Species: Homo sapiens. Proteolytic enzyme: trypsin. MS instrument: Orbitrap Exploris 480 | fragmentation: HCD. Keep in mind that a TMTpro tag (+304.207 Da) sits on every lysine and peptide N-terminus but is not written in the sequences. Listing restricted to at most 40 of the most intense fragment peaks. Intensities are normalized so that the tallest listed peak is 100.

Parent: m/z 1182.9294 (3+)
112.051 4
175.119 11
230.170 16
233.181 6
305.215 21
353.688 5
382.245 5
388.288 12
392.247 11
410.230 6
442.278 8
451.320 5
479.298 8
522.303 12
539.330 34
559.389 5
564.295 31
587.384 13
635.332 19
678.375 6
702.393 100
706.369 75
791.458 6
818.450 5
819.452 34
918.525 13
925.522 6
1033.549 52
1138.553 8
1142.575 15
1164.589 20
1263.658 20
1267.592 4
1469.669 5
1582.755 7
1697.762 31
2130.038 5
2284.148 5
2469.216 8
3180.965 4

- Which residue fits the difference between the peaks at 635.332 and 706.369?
  The spacing of 71.037 matches alanine (A), whose residue mass is 71.037.

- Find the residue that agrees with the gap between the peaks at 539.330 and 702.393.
  For a gap of 163.063, the match is tyrosine (Y), with residue mass 163.063.

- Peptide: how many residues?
  It has 28 residues.

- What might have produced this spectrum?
  #1 SGDAAIVDMVPGKPMCVESFSDYPPLGR: 99%

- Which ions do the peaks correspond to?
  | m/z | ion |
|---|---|
| 702.393 | y6 |
| 706.369 | b5 |
| 1033.549 | b8 |
| 819.452 | b6 |
| 539.330 | y5 |
| 564.295 | b3 |
| 1697.762 | y15 |
| 305.215 | cleaved tag |
| 1164.589 | b9 |
| 1263.658 | b10 |
| 635.332 | b4 |
| 1142.575 | y18^2+ |
| 587.384 | PGK internal |
| 918.525 | b7 |
| 522.303 | y5-NH3 |
| 392.247 | b1 |
| 175.119 | y1 |
| 442.278 | y4 |
| 1138.553 | y10 |
| 678.375 | a5 |
| 925.522 | b13^2+ |
| 791.458 | a6 |
| 1469.669 | y13 |
| 2284.148 | y18 |
| 1267.592 | y11 |

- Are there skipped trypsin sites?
  None present.

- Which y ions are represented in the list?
  y1, y4, y5, y6, y10, y11, y13, y15 and y18.

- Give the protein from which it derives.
  Elongation factor 1-alpha 1 (EEF1A1, P68104), residues 396 to 423 (shared; other genes: 1).